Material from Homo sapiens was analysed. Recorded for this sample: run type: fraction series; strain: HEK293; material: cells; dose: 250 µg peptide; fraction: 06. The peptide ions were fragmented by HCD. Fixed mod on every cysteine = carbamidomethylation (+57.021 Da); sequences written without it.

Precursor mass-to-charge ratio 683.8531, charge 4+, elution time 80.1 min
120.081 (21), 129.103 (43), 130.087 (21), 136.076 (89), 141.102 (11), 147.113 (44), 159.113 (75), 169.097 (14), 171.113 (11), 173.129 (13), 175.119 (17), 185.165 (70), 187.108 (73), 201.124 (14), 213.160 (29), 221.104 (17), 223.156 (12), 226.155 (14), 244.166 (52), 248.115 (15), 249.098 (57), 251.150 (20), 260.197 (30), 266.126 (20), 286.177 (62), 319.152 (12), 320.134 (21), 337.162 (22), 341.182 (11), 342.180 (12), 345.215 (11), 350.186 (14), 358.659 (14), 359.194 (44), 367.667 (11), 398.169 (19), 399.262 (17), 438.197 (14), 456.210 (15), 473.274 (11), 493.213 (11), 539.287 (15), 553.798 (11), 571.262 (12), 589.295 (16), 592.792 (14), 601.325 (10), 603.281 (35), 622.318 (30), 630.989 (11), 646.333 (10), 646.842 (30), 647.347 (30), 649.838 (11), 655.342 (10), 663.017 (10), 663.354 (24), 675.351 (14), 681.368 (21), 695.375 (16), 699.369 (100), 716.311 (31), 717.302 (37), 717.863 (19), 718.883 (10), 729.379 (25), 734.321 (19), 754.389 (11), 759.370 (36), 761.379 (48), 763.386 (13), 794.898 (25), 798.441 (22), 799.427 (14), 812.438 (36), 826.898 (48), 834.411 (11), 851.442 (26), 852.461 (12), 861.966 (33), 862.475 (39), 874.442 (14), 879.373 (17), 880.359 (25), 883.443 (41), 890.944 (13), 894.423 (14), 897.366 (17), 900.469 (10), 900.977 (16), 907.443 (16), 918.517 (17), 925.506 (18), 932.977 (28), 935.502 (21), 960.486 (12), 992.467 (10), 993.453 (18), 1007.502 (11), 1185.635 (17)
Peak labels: 147.11: y1; 244.17: y2; 345.22: y3; 473.27: y5; 699.37: y7; 350.19: y7++; 798.44: y8; 935.50: y9; 1185.64: y11; 812.44: y15++; 861.97: y16++; 918.52: y17++; 799.43: y22+++; 266.13: b2; 337.16: b3; 734.32: b7; 367.67: b7++; 129.10: y1-H2O; 130.09: y1-NH3; 226.16: y2-H2O; 681.37: y7-H2O; 341.18: y7-H2O++; 248.12: b2-H2O; 249.10: b2-NH3; 319.15: b3-H2O; 320.13: b3-NH3; 716.31: b7-H2O; 717.30: b7-NH3; 358.66: b7-H2O++; 879.37: b8-H2O; 880.36: b8-NH3; 992.47: b9-H2O; 993.45: b9-NH3; 834.41: b15-NH3++; 890.94: b16-NH3++; 398.17: int(PAND); 456.21: int(PEGAT); 136.08: Imm-Y; 862.48: y16++ isotope
Leading candidate: QHAPANDYLVTSHIHLHVPEGATPK - 0.99
PTMs: none | Chemical formula: C122H186N36O36 | Calculated mass: 2731.3830 Da | Precursor neutral mass: 2731.383 Da | Residues the ladder does not order: Q1-H2, P4-D7, T11-I14, H15-L16, P19-E20, G21-A22
Probably co-isolated: SVVLMSHLGRPDGVPM(+15.99)PDK [z=3] - 187.11: b2; 286.18: b3; 359.19: y3; 399.26: b4; 603.28: y5; 754.39: b7; 759.37: y7